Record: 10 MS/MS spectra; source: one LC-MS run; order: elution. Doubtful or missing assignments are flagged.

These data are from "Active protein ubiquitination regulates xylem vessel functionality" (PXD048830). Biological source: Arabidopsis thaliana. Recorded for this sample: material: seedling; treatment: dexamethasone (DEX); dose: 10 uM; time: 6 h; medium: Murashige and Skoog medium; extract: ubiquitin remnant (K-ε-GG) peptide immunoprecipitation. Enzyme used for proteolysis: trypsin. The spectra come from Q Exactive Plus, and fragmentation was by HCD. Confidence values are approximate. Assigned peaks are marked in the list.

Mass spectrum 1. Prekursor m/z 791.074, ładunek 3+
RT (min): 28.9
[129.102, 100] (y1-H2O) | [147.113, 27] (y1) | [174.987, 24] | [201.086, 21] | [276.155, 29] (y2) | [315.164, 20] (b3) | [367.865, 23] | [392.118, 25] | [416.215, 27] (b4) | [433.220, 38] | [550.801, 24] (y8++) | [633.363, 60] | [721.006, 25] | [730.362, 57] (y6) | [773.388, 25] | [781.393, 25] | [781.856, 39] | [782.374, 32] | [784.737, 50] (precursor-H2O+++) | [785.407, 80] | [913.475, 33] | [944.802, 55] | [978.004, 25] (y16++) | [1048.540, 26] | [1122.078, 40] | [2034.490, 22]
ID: KGETPETAVVEEKK[GG]PEVEEK at M+1 - possible, 55% / KGETPETAVVEEK[GG]KPEVEEK at M+1 - unlikely, 35%
Too few site-determining ions to place the modification firmly.

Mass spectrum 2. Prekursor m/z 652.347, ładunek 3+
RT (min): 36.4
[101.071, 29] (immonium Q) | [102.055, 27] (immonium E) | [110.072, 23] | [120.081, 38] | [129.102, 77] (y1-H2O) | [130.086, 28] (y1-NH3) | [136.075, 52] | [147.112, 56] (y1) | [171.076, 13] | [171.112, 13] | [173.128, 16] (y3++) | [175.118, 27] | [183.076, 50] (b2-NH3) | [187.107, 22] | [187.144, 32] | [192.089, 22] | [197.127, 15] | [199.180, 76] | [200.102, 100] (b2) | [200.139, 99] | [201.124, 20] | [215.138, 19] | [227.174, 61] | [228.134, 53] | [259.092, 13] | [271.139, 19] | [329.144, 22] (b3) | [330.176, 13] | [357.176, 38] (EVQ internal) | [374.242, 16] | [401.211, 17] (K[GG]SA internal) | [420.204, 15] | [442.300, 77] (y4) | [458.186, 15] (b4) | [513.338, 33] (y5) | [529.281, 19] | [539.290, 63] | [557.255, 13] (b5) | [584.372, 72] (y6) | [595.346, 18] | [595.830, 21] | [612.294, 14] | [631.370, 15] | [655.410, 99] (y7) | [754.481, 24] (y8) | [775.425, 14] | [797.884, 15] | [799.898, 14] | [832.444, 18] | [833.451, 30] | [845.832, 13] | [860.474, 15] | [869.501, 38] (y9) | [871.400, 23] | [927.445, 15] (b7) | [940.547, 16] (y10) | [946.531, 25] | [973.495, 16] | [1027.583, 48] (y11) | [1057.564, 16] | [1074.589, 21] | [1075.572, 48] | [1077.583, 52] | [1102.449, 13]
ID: AQEEVQK[GG]SADVAAAPVVK at M+1 - confident, 99%

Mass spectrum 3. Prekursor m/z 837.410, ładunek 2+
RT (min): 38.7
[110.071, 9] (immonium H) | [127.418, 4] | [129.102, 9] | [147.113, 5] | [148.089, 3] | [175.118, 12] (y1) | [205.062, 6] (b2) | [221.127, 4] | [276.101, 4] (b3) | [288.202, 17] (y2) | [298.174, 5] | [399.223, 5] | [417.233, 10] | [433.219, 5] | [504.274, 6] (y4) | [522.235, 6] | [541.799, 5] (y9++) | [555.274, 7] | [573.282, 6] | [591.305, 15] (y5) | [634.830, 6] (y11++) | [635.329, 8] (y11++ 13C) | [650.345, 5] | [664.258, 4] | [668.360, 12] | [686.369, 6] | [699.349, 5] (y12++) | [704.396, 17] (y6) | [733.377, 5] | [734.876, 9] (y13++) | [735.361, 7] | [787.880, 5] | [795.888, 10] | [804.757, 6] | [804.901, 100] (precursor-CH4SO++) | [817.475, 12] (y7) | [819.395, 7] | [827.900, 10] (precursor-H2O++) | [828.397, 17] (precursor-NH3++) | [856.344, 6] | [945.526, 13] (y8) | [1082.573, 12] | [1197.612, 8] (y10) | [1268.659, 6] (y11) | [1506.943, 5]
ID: GM[Oxidation]AEADHQILSSEIR at M+1 - probable, 90%

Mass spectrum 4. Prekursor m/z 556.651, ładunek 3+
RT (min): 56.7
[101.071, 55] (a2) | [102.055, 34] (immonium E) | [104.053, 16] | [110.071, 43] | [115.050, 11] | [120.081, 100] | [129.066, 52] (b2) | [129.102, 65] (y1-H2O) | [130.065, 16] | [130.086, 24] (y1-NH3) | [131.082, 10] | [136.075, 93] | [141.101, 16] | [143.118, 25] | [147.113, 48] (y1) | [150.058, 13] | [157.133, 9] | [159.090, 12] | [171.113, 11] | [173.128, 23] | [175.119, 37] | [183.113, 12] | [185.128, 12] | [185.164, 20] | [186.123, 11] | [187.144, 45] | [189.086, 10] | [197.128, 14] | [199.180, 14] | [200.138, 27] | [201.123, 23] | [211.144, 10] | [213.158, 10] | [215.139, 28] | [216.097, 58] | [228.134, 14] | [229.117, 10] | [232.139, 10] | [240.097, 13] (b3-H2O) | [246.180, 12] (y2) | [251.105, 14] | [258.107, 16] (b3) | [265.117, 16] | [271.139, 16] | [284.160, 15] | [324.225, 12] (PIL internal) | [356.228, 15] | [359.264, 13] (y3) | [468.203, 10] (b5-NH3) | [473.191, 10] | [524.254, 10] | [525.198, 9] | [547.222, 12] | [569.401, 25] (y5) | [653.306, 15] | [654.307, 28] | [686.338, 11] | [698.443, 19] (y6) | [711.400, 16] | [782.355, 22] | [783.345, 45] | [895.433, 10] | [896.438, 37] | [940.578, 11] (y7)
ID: GAEQVELK[GG]EPILVK at M+1 - confident, 99%

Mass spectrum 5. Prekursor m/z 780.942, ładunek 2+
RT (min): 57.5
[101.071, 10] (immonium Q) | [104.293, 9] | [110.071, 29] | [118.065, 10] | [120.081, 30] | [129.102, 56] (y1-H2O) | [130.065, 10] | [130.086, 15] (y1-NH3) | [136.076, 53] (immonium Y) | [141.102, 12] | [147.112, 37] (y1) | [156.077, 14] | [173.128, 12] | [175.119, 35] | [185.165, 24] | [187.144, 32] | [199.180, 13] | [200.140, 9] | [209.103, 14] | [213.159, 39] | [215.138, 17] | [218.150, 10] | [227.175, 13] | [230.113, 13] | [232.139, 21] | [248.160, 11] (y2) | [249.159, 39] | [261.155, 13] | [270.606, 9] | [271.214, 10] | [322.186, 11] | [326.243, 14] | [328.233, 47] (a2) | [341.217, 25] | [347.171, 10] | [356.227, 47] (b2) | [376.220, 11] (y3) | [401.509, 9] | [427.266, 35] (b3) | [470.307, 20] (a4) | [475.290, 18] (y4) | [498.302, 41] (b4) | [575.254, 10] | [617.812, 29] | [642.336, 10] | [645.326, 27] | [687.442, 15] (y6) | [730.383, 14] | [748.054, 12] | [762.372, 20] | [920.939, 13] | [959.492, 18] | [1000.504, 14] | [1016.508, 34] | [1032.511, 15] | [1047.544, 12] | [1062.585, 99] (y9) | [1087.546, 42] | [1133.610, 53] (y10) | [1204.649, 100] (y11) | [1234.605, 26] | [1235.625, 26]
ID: K[GG]IAAPYDLVVQTK at M+1 - confident, 99%

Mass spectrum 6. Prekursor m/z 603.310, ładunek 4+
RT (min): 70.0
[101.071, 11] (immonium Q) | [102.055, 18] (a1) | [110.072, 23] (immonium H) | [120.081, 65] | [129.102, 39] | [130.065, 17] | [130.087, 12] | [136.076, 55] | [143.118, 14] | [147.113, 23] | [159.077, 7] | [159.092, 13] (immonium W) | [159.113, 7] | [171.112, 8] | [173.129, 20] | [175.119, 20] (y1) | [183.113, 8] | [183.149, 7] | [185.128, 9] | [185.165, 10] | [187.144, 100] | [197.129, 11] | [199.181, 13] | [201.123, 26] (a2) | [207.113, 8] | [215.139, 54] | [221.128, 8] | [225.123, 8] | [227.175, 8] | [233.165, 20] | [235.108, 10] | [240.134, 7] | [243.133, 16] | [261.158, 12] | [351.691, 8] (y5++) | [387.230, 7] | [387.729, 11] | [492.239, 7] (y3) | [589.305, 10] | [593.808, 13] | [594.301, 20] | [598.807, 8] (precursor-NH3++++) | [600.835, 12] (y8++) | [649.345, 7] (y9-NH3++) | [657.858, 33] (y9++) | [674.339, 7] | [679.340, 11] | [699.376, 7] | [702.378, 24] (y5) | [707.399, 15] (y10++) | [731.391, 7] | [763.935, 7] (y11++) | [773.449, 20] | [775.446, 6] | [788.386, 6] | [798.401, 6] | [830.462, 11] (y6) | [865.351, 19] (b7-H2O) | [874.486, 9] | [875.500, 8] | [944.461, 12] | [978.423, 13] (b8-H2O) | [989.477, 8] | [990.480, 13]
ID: EVSHEWDLVNK[GG]QKPIWMR at M+1 - likely, 80% / EVSHEWDLVNKQK[GG]PIWMR at M+1 - unlikely, 10%
Too few site-determining ions to place the modification firmly.

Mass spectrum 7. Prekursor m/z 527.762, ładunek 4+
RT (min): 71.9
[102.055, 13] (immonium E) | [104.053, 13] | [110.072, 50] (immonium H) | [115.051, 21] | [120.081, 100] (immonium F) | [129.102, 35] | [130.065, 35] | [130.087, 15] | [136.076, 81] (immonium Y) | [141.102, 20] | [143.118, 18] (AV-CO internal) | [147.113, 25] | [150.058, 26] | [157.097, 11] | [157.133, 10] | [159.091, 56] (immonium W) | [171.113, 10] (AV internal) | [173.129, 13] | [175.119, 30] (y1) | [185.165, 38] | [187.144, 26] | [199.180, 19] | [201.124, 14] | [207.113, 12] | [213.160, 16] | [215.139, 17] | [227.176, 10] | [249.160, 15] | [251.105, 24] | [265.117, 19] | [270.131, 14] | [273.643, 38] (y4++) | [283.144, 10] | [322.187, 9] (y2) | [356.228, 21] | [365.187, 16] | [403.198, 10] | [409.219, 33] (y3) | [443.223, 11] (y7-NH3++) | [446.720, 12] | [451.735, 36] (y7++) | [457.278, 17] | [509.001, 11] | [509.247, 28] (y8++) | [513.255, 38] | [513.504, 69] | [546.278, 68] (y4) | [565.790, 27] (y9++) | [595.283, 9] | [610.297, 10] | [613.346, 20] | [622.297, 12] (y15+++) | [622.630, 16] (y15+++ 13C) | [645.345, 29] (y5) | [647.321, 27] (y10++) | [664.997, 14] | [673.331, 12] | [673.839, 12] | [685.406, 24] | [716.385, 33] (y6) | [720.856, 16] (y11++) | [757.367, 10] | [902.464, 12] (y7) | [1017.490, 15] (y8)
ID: K[GG]SEHAFYLDWAVHSFR at M+1 - confident, 99%

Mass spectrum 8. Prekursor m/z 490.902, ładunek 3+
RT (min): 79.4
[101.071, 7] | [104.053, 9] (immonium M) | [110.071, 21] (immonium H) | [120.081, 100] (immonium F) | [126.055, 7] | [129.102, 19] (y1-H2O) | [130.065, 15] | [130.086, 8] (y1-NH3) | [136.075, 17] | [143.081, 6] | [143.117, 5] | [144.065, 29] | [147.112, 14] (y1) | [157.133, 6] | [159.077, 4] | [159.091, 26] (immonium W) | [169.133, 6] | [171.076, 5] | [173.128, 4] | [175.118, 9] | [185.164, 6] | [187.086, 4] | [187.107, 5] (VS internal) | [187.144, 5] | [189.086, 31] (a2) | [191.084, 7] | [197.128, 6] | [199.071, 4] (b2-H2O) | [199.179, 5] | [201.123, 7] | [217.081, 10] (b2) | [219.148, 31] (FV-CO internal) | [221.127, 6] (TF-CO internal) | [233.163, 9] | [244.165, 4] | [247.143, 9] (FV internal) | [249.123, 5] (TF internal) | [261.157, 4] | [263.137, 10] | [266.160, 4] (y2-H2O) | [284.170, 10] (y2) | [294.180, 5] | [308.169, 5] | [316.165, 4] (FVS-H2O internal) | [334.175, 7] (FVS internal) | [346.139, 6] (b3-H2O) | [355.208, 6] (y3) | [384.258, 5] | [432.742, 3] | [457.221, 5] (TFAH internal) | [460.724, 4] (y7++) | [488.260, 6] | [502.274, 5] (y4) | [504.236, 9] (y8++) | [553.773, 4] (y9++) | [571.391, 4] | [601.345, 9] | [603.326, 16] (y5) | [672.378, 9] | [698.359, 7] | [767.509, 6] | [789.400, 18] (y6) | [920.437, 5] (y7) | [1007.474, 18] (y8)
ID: DTFVSMWTFAHK at M+1 - confident, 99%

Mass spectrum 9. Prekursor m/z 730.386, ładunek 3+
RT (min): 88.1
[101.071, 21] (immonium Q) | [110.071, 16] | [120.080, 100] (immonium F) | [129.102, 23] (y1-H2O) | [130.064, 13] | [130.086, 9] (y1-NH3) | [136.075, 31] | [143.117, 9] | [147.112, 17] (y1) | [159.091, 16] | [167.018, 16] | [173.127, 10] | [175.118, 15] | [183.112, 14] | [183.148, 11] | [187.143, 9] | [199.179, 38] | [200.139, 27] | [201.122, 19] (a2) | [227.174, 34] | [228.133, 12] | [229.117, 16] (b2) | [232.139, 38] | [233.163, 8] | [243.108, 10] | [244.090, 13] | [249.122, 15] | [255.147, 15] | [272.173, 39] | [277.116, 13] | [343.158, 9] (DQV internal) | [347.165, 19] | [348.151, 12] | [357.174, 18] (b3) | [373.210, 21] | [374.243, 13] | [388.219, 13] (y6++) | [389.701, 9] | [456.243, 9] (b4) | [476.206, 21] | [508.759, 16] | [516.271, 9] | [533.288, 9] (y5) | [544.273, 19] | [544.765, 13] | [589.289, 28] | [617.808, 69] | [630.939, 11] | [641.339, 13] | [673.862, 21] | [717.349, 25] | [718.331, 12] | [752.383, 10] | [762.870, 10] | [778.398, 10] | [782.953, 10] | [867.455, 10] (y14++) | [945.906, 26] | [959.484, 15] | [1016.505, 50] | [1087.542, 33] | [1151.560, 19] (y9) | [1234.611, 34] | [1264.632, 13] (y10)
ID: IDQVIN[Deamidated]QLLNDFK[GG]EGTVK - likely, 65% / IDQVINQ[Deamidated]LLNDFK[GG]EGTVK - unlikely, 15% / something else - unlikely, 20%

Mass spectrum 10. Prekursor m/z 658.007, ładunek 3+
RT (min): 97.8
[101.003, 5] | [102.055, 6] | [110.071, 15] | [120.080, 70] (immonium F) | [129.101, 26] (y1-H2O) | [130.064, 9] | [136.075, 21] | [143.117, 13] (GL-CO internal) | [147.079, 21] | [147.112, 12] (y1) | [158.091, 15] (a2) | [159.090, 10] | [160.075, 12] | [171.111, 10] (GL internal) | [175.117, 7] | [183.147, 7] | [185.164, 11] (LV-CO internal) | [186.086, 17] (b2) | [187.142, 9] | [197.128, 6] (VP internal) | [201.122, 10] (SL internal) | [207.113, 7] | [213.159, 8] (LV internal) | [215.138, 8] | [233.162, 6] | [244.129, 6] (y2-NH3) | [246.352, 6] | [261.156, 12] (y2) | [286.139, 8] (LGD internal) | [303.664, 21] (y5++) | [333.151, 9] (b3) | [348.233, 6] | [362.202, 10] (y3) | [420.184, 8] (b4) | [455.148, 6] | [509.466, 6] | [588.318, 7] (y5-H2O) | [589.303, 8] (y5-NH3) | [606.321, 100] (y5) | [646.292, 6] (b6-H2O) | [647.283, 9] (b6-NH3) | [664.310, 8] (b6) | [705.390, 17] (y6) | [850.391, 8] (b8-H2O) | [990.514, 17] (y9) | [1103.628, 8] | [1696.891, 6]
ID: NAFSLMFGLGDLVPFTNK at M+1 - confident, 99%